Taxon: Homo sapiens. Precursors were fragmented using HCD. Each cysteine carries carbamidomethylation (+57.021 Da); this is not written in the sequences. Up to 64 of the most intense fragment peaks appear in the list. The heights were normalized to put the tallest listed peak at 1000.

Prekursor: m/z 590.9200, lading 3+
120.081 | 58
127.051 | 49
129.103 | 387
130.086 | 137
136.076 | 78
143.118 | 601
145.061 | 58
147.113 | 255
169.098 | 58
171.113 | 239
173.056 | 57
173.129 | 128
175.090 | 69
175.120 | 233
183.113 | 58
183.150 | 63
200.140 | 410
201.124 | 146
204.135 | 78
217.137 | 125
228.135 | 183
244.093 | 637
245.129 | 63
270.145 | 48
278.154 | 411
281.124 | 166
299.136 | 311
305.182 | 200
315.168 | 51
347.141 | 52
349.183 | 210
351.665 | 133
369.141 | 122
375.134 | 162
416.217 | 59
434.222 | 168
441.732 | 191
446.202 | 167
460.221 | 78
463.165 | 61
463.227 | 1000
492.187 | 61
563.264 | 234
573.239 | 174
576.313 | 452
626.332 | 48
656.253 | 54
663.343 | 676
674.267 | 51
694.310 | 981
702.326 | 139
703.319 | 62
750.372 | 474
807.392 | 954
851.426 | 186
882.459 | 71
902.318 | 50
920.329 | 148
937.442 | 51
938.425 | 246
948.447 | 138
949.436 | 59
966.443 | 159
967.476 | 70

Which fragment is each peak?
[(463.227, "y4"), (663.343, "y6"), (143.118, "a2"), (750.372, "y7"), (576.313, "y5"), (200.140, "a3"), (171.113, "b2"), (175.120, "y1"), (349.183, "y3"), (851.426, "y8"), (228.135, "b3"), (446.202, "y4-NH3"), (966.443, "y9"), (920.329, "b9"), (201.124, "internal SL"), (948.447, "y9-H2O"), (173.129, "internal SL-CO"), (245.129, "y2-NH3"), (949.436, "y9-NH3"), (183.113, "internal SL-H2O"), (145.061, "internal GS"), (656.253, "b7-H2O"), (315.168, "b4"), (674.267, "b7"), (902.318, "b9-H2O"), (127.051, "internal GS-H2O")]

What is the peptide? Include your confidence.
- GLGSEDDMDTSSLNSSR | near certain, 99%

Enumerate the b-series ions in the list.
b2, b3, b4, b7 and b9.

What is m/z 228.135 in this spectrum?
The peak at m/z 228.135 is the ion b3, which here means the first 3 residues (GLG), charge 1+.

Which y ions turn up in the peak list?
y1, y3, y4, y5, y6, y7, y8 and y9.

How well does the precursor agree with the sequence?
Calculation gives m/z 590.9197, hence an error of +0.4 ppm.